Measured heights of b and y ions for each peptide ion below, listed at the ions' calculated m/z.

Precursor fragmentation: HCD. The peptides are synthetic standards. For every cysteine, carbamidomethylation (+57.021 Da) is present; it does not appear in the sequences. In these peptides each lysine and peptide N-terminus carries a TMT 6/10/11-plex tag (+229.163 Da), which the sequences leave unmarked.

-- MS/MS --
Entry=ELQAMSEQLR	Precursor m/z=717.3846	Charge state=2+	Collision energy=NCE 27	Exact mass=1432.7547
mz;I(rel);ion
175.119;91;y1
288.203;7;y2
359.213;100;b1
416.262;47;y3
472.297;50;b2
545.304;7;y4
600.355;52;b3
632.336;18;y5
671.393;68;b4

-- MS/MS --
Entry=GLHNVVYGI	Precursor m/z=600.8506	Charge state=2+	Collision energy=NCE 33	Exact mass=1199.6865
mz;I(rel);ion
189.123;3;y2
326.192;81;b4^2
352.187;6;y3
375.727;100;b5^2
400.276;2;b2
425.261;28;b6^2
506.793;2;b7^2
535.303;2;b8^2
537.335;6;b3
651.378;6;b4
750.446;7;b5
849.514;6;b6

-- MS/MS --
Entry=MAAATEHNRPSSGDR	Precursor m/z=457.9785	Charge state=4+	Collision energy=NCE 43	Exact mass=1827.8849
mz;I(rel);ion
175.119;56;y1
309.646;3;y6^2
342.501;4;y9^3
347.167;5;y3
361.211;53;b1
387.696;6;y7^2
432.248;100;b2
434.199;7;y4
444.718;15;y8^2
503.285;85;b3
513.247;17;y9^2
521.231;11;y5
574.322;28;b4
577.768;7;y10^2
618.284;38;y6
628.292;3;y11^2
675.370;5;b5
804.412;2;b6

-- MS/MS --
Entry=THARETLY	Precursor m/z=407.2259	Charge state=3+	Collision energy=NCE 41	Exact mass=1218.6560
mz;I(rel);ion
182.081;100;y1
234.642;44;b2^2
270.161;9;b3^2
331.218;42;b1
348.211;84;b4^2
412.732;63;b5^2
463.256;33;b6^2
468.277;51;b2
519.798;2;b7^2
539.314;26;b3
681.357;2;y5
752.394;5;y6